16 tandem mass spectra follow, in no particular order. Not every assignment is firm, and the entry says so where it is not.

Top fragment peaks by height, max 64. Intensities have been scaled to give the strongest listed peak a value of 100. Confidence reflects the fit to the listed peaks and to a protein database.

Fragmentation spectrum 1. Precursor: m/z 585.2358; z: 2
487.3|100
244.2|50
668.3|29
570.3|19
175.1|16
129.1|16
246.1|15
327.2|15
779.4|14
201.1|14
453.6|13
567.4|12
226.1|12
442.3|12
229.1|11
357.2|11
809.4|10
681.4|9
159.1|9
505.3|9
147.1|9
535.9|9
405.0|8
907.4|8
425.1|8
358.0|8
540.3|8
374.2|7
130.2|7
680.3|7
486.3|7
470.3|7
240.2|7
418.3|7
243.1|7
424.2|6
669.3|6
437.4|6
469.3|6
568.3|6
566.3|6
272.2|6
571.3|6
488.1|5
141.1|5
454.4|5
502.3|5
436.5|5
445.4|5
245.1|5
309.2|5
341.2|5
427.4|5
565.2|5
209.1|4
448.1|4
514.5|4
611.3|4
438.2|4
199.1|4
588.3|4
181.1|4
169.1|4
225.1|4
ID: MNQQGADT[Phospho]PK, 0.99
Mods: phosphorylation on T8 | Precursor mass error: -1.1 ppm | Share of listed intensity explained: 40% | Bond coverage: 8 of 9 | Residues the ladder does not order: M1-N2
Matched peaks: y1 (147.1), y2 (244.2), y3 (425.1), y4 (540.3), y5 (611.3), y6 (668.3), b2 (246.1), b3 (374.2), b4 (502.3), y1-H2O (129.1), y2-H2O (226.1), y3-H3PO4 (327.2), y4-H3PO4 (442.3), y6-H3PO4 (570.3), y7-NH3 (779.4), y8-NH3 (907.4), b2-NH3 (229.1), b3-NH3 (357.2), y6-H3PO4 isotope (571.3), y6 isotope (669.3)

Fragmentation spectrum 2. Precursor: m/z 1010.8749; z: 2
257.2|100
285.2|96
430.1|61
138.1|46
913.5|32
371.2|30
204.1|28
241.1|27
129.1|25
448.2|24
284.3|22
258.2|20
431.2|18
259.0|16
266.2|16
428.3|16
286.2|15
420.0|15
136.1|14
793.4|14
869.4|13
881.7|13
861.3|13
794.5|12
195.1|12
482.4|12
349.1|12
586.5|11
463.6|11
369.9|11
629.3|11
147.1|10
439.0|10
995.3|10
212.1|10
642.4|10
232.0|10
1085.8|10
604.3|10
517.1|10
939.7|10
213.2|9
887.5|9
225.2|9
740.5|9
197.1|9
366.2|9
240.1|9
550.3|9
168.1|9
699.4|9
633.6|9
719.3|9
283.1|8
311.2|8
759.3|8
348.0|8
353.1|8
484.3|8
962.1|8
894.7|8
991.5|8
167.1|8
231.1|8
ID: HFYS[Phospho]SSESEEEEESHK, 0.40 / HFYSS[Phospho]SESEEEEESHK, 0.25 / HFYSSS[Phospho]ESEEEEESHK, 0.20 / HFYSSSES[Phospho]EEEEESHK, 0.15
Matched peaks for the leading candidate: y1 (147.1), y2 (284.3), y3 (371.2), y5 (629.3), y7 (887.5), b2 (285.2), b3 (448.2), y1-H2O (129.1), y2-H2O (266.2), y4-H2O (482.4), b3-H2O (430.1), b5-H3PO4 (604.3), a2 (257.2), prec-H3PO4++ (962.1), imm Y (136.1), b3-H2O isotope (431.2)

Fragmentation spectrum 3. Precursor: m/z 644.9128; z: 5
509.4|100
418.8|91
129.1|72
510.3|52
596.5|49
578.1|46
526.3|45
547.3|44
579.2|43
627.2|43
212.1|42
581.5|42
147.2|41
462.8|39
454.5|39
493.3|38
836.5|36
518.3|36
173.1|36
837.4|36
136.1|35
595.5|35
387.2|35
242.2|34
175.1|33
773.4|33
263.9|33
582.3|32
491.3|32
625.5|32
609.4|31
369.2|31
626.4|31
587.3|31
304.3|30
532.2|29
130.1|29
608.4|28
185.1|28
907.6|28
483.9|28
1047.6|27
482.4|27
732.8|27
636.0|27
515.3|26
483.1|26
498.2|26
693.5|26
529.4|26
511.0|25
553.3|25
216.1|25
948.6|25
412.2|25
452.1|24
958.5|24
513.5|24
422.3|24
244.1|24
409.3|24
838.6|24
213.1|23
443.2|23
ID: REHANIDAQS[Phospho]GSQAPNPSTTISPGKSPPPAK, 0.65 / REHANIDAQSGS[Phospho]QAPNPSTTISPGKSPPPAK, 0.30
Matched peaks for the leading candidate: y1 (147.2), y4 (412.2), y5 (509.4), y6 (596.5), y15++ (732.8), b3++ (212.1), b5 (608.4), b7 (836.5), b7++ (418.8), b8 (907.6), b8++ (454.5), b9++ (518.3), y5-H2O (491.3), y10-NH3 (948.6), b11-H3PO4++ (581.5), a6 (693.5), a1 or y1-H2O (129.1), prec-H3PO4^5 (625.5)

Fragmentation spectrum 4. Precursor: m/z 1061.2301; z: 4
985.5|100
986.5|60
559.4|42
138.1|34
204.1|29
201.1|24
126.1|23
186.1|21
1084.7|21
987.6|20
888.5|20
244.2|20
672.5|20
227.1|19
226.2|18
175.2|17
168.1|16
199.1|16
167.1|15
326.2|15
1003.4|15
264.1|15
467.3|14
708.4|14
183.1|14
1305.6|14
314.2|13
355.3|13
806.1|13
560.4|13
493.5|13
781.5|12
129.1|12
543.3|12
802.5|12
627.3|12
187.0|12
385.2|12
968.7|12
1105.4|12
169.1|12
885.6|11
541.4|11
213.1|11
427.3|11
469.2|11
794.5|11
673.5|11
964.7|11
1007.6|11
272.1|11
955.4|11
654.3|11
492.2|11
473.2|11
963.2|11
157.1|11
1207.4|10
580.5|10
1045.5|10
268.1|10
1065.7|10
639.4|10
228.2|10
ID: unidentified

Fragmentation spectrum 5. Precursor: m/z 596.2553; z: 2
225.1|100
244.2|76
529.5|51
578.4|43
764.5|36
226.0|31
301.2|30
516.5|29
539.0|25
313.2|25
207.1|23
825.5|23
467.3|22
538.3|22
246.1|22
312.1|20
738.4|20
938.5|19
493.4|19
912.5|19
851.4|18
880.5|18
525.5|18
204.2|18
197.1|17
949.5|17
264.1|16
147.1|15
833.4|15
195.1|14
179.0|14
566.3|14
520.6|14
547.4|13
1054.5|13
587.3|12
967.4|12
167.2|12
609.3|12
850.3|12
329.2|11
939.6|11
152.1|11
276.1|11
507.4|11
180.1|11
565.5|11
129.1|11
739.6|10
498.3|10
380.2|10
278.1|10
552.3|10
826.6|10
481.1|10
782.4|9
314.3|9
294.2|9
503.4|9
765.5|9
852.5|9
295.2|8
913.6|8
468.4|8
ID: HSSPSS[Phospho]PTSPK, 0.65 / HSSPSSPTS[Phospho]PK, 0.15 / HSSPS[Phospho]SPTSPK, 0.15
Matched peaks for the leading candidate: y1 (147.1), y2 (244.2), y5 (529.5), y8 (880.5), y9 (967.4), y10 (1054.5), b2 (225.1), b3 (312.1), y1-H2O (129.1), y3-H2O (313.2), y8-H3PO4 (782.4), b2-H2O (207.1), b3-H2O (294.2), b9-H3PO4 (850.3), a2 (197.1), prec-H3PO4++ (547.4), prec-H2O++ (587.3)

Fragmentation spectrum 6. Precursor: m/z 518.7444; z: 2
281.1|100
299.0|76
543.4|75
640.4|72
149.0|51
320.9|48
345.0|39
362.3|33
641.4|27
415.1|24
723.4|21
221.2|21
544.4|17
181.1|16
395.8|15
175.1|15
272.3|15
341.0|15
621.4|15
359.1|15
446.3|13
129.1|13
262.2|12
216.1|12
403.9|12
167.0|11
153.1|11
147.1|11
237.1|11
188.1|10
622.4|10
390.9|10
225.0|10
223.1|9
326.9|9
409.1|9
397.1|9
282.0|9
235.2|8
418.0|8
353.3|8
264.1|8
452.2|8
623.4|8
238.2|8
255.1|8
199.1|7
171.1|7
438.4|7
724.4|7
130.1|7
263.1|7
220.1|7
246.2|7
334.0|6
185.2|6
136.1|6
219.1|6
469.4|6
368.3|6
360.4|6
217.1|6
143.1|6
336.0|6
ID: NTT[Phospho]PPSLAR, 0.85 / NT[Phospho]TPPSLAR, 0.15
Mods: phosphorylation on T3 | Precursor mass error: -0.7 ppm | Share of listed intensity explained: 44% | Bond coverage: 7 of 8 | Residues the ladder does not order: N1-T2
Matched peaks for the leading candidate: y1 (175.1), y2 (246.2), y3 (359.1), y4 (446.3), y5 (543.4), y5++ (272.3), y6 (640.4), y6++ (320.9), b2 (216.1), b3 (397.1), y7-H3PO4 (723.4), y7-H3PO4++ (362.3), b2-NH3 (199.1), b3-H3PO4 (299.0), a2 (188.1), y5 isotope (544.4), y6 isotope (641.4), y7-H3PO4 isotope (724.4)

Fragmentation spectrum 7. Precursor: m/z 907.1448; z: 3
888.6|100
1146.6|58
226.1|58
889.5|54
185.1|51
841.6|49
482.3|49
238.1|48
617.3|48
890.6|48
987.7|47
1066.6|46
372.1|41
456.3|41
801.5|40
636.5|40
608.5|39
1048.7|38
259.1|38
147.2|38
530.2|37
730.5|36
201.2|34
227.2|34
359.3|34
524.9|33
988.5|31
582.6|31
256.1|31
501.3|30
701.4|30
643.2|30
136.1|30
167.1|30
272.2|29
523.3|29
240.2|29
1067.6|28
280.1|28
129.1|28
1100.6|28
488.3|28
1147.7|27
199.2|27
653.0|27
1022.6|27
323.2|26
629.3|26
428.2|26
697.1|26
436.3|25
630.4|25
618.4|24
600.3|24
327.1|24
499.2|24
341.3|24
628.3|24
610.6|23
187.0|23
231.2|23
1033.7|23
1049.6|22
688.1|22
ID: LLVRPTSS[Phospho]ETPSAAELVSAIEELVK, 0.35 / LLVRPTS[Phospho]SETPSAAELVSAIEELVK, 0.25 / LLVRPT[Phospho]SSETPSAAELVSAIEELVK, 0.20 / LLVRPTSSET[Phospho]PSAAELVSAIEELVK, 0.20
Matched peaks for the leading candidate: y1 (147.2), y3 (359.3), y4 (488.3), y5 (617.3), y6 (730.5), y7 (801.5), y8 (888.6), y9 (987.7), y10 (1100.6), b4 (482.3), y1-H2O (129.1), y5-NH3 (600.3), b10-H3PO4 (1066.6), b14-H3PO4++ (697.1), a2 (199.2), y5 isotope (618.4), y8 isotope (889.5), y9 isotope (988.5)

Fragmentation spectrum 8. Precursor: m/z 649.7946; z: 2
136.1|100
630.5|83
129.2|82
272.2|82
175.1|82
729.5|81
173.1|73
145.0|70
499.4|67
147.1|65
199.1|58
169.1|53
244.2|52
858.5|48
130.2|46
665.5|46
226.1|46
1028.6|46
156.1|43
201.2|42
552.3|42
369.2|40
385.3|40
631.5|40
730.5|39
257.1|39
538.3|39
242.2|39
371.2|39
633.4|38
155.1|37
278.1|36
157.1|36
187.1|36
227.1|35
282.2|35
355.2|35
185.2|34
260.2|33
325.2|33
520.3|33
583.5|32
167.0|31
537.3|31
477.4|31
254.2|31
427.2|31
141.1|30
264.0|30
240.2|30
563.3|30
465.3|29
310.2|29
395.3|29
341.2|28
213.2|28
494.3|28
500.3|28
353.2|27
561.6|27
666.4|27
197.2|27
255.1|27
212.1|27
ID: TAST[Phospho]EVMQVPR, 0.70 / TAS[Phospho]TEVMQVPR, 0.25
Matched peaks for the leading candidate: y1 (175.1), y2 (272.2), y3 (371.2), y4 (499.4), y5 (630.5), y6 (729.5), y7 (858.5), y8++ (520.3), b2 (173.1), b3 (260.2), y2-H2O (254.2), y3-H2O (353.2), y9-H3PO4 (1028.6), b2-H2O (155.1), b3-H2O (242.2), b5-H2O (552.3), a2 (145.0), y4 isotope (500.3), y5 isotope (631.5), y6 isotope (730.5)

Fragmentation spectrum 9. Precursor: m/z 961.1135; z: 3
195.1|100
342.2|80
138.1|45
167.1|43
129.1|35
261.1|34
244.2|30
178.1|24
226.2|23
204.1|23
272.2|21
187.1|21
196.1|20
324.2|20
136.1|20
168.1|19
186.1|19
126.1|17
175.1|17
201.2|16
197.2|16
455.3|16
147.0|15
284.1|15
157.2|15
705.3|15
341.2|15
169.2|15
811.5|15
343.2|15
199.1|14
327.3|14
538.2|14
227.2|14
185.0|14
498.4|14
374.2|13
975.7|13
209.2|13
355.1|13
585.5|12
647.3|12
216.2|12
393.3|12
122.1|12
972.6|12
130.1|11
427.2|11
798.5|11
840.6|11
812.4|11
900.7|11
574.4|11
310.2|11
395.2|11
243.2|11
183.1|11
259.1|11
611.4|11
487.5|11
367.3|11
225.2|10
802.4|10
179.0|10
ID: none found

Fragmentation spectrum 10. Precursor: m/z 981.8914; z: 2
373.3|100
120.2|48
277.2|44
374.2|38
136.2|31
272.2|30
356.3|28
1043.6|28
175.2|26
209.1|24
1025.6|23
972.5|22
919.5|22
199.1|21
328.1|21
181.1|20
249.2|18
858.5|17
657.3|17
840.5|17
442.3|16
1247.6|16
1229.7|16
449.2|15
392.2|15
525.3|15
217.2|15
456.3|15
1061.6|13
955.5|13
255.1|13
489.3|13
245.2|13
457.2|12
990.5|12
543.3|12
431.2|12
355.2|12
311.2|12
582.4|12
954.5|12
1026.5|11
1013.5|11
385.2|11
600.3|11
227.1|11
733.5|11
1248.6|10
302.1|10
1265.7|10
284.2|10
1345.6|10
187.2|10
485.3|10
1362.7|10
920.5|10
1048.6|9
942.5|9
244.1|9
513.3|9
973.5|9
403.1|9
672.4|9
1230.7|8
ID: EPFEDGFANGEEST[Phospho]PTR, 0.80 / EPFEDGFANGEES[Phospho]TPTR, 0.15
Matched peaks for the leading candidate: y1 (175.2), y3 (373.3), y12 (1345.6), b2 (227.1), y3-H2O (355.2), y4-H3PO4 (456.3), y5-H3PO4 (543.3), y6-H3PO4 (672.4), y8-H3PO4 (858.5), y9-H3PO4 (972.5), y10-H3PO4 (1043.6), y12-H3PO4 (1247.6), y13-H3PO4 (1362.7), b2-H2O (209.1), b4-H2O (485.3), b5-H2O (600.3), b6-H2O (657.3), b9-NH3 (990.5), a2 (199.1), b3-H2O or y3-NH3 (356.3), imm F (120.2), y9-H3PO4 isotope (973.5), y12-H3PO4 isotope (1248.6)

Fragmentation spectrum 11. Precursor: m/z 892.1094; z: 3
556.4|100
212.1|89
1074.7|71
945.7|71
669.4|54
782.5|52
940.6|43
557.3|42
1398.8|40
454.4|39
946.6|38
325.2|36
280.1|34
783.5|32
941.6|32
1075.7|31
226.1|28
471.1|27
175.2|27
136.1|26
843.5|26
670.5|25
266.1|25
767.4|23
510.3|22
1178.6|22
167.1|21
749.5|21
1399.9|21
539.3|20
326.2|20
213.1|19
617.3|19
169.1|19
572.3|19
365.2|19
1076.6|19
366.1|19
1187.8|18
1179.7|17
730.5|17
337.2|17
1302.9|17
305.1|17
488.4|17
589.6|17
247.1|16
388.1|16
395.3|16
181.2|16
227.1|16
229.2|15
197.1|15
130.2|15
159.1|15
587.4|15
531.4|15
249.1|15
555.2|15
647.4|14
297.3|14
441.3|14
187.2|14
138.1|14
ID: T[Phospho]PVDDKEPQSVPNIEYLLPNIGR, 0.99
Mods: phosphorylation on T1 | Precursor mass error: +0.5 ppm | Share of listed intensity explained: 50% | Bond coverage: 9 of 22 | Residues the ladder does not order: T1-S10, P12-N13, P19-G22
Matched peaks: y1 (175.2), y5 (556.4), y6 (669.4), y7 (782.5), y8 (945.7), y9 (1074.7), y10 (1187.8), y12 (1398.8), y13++ (749.5), y4-H2O (441.3), y5-NH3 (539.3), b2-H3PO4 (181.2), b3-H3PO4 (280.1), b4-H3PO4 (395.3), b5-H3PO4 (510.3), b7-H3PO4 (767.4), b11-H3PO4 (1178.6), imm Y (136.1), y5 isotope (557.3), y6 isotope (670.5), y7 isotope (783.5), y8 isotope (946.6), y9 isotope (1075.7), b11-H3PO4 isotope (1179.7), y12 isotope (1399.9)

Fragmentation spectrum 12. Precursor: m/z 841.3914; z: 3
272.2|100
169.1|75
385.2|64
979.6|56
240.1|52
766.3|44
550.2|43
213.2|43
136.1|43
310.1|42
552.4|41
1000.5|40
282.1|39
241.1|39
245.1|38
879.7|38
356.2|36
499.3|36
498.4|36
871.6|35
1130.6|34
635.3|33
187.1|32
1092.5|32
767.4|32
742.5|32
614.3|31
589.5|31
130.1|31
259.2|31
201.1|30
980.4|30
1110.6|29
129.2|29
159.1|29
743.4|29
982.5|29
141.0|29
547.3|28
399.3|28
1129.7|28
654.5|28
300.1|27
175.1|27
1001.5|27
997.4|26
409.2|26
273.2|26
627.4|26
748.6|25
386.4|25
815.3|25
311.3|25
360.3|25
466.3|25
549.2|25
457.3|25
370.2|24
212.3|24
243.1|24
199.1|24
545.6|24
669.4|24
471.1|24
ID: unidentified

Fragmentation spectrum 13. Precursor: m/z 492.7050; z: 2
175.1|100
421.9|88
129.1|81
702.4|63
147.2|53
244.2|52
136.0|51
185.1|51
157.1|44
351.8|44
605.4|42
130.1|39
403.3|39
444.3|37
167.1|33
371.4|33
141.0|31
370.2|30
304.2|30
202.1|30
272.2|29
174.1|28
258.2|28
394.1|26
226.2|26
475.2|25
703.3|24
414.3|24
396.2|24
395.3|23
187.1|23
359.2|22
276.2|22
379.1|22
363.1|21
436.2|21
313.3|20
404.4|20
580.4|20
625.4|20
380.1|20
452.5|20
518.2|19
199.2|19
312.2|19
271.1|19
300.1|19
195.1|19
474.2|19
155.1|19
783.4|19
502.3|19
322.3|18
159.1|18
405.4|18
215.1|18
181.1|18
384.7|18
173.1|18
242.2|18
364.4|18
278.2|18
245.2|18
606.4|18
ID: TT[Phospho]PSDVER, 0.75 / T[Phospho]TPSDVER, 0.20
Matched peaks for the leading candidate: y1 (175.1), y2 (304.2), y3 (403.3), y4 (518.2), y5 (605.4), y6 (702.4), y6++ (351.8), y1-H2O (157.1), b2-H3PO4 (185.1), y5 isotope (606.4), y6 isotope (703.3)

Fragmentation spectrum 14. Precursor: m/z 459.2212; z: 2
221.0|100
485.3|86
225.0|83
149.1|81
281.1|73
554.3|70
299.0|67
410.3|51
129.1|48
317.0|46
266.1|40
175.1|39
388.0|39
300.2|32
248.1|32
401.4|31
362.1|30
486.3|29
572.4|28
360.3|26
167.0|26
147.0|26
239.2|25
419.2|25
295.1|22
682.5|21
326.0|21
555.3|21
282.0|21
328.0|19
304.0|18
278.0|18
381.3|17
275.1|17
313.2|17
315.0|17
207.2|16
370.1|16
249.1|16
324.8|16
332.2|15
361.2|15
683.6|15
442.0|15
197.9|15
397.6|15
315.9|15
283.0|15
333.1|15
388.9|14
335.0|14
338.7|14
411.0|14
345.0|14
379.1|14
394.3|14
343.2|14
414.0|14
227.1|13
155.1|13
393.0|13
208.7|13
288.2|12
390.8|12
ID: HKS[Phospho]PAAAR, 0.99
Mods: phosphorylation on S3 | Precursor mass error: -0.2 ppm | Share of listed intensity explained: 25% | Bond coverage: 5 of 7 | Residues the ladder does not order: none
Matched peaks: y1 (175.1), y4 (388.0), y5 (485.3), y7++ (390.8), b2 (266.1), y6-H3PO4 (554.3), b2-H2O (248.1), prec-H3PO4++ (410.3), y4 isotope (388.9), y5 isotope (486.3), y6-H3PO4 isotope (555.3)

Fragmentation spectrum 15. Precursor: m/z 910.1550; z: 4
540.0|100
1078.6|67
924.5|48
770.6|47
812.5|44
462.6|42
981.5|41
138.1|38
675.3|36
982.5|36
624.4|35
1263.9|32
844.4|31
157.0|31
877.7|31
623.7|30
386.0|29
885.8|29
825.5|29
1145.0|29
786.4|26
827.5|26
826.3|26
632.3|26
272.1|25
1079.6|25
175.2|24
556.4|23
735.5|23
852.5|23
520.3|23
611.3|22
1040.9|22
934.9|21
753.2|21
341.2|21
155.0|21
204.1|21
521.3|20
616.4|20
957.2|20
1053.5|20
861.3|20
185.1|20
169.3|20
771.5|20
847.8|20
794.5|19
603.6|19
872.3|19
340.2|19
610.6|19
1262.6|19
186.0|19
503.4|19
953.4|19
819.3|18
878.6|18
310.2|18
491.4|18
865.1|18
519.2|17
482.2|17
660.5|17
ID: not identified

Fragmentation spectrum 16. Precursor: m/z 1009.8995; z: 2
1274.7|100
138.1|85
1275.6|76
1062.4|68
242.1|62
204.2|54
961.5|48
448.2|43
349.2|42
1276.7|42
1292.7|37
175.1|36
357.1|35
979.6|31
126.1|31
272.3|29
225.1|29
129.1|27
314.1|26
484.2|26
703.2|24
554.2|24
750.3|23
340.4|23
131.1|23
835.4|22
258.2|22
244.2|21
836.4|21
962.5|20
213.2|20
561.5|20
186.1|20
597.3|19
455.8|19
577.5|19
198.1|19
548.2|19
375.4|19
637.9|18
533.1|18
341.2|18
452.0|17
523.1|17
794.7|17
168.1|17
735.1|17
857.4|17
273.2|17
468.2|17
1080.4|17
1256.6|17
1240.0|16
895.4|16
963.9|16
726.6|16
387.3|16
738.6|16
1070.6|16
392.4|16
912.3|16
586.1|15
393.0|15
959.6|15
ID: not identified

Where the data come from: The sample was prepared from Mus musculus. Instrument | Orbitrap Fusion Lumos. Low-resolution MS/MS; allow 0.5 m/z on fragment masses.